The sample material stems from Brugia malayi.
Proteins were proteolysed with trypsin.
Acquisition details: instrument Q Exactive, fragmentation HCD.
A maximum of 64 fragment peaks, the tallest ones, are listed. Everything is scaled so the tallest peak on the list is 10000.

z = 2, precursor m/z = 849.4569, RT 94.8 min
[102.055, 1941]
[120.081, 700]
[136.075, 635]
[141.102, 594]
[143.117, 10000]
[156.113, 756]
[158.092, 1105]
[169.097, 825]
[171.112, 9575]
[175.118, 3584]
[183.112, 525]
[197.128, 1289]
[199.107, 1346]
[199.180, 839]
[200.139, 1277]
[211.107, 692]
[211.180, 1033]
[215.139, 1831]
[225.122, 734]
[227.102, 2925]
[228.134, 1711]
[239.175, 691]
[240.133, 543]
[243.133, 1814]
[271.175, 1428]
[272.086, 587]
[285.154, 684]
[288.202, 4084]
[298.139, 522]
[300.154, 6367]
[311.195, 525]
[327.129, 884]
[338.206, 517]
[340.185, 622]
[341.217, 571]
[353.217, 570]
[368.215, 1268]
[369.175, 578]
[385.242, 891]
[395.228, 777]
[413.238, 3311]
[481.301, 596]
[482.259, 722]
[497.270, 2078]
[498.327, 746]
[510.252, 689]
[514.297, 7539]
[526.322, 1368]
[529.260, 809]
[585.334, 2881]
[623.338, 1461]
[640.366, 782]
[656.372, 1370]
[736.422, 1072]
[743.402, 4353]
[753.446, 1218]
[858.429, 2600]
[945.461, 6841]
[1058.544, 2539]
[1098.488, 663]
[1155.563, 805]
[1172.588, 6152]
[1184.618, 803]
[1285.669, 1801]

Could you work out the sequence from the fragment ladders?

The precursor m/z of 849.4569 at charge 2+ translates to a neutral mass of 1696.899 Da.

With water plus a proton (19.018) as the starting point, the y ladder from the C-terminus reads:
y1 175.118: +156.100 = R
y2 288.202: +113.084 = L/I
y4 514.297: +226.095 = maybe E + P; order not shown
y5 585.334: +71.037 = A
y6 656.372: +71.038 = A
y7 743.402: +87.030 = S
y8 858.429: +115.027 = D
y9 945.461: +87.032 = S
y10 1058.544: +113.083 = L/I
y11 1172.588: +114.044 = N
y12 1285.669: +113.081 = L/I
Step from the final y ion to the whole peptide (MH+): 412.24 = a gap, not read here

b ladder, starting at 1.007 for a proton, read from the N-terminus:
b2 171.112: +170.105 = maybe A + V, or G + L/I; order not shown
b3 300.154: +129.042 = E
b4 413.238: +113.084 = L/I
b5 526.322: +113.084 = L/I
b6 640.366: +114.044 = N
b7 753.446: +113.080 = L/I
b? 1184.618: +431.172 = a gap, not read here

Putting the steps together: [gap 170.105]ELLNLSDSAA[gap 226.095]LR. This is not a full sequence. Mass does not tell L from I, so L stands for either.

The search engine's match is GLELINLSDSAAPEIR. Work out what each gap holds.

GL weighs 170.106, for the gap of 170.105.
PE weighs 226.095, for the gap of 226.095.
Whole peptide: calculated 1696.900 Da, measured 1696.899.

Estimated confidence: near certain, 99%
Assigned peaks: immonium E 102.055, internal AP-CO 141.102, a2 143.117, y1-NH3 158.092, internal AP 169.097, b2 171.112, y1 175.118, internal PE-CO 199.107, internal IN-CO 200.139, internal LE-CO 215.139, internal LE-H2O 225.122, internal PE 227.102, internal IN 228.134, internal AAP 240.133, internal LE 243.133, y2-NH3 271.175, y2 288.202, internal APE 298.139, b3 300.154, internal PEI 340.185, internal LIN 341.217, internal AAPE 369.175, a4 385.242, b4-H2O 395.228, b4 413.238, y4-NH3 497.270, a5 498.327, y4 514.297, b5 526.322, y5 585.334, b6-NH3 623.338, b6 640.366, y6 656.372, b7-NH3 736.422, y7 743.402, b7 753.446, y8 858.429, y9 945.461, y10 1058.544, y11-NH3 1155.563, y11 1172.588, b12 1184.618, y12 1285.669